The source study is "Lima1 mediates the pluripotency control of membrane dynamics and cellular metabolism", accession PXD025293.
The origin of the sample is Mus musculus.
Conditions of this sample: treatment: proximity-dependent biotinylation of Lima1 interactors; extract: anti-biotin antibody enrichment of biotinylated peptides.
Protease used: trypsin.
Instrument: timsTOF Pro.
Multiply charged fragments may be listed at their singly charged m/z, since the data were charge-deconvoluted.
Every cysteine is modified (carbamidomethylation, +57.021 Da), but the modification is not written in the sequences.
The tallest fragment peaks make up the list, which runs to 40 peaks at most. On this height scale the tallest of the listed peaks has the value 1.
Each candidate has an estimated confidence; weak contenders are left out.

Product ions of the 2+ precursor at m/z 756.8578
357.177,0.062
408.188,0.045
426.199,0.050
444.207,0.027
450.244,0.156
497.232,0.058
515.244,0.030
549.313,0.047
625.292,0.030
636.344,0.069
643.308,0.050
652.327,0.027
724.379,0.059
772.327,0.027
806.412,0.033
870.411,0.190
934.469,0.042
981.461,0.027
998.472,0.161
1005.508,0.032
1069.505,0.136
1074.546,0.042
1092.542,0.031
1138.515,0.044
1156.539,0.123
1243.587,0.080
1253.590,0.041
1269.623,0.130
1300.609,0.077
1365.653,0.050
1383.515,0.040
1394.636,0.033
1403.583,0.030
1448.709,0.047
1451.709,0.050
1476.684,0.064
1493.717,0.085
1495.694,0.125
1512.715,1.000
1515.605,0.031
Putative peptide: ENLSAQM[Oxidation]SSVFQR
ID confidence: 0.99
Modifications: oxidation on M7; Elemental formula: C62H101N19O23S; Calculated mass: 1511.7038 Da; Precursor error: -1.8 ppm; Bonds covered: 8 of 12; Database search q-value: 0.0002; Protein: Exportin-4 (Xpo4, Q9ESJ0); Position in protein: 213-225; Taxon: Mus musculus; Observed mass: 1511.701 Da; Order not shown by the fragments: E1-N2, M7-S8, F11-R13
Annotated peaks: 357.18 is b3; 426.20 is b4-18; 444.21 is b4; 450.24 is y3; 497.23 is b5-18; 515.24 is b5; 549.31 is y4; 625.29 is b6-18; 636.34 is y5; 643.31 is b6; 772.33 is b7-18; 806.41 is y7-64; 870.41 is y7; 934.47 is y8-64; 998.47 is y8; 1005.51 is y9-64; 1069.51 is y9; 1092.54 is y10-64; 1156.54 is y10; 1269.62 is y11; 1365.65 is y12-18; 1512.72 is p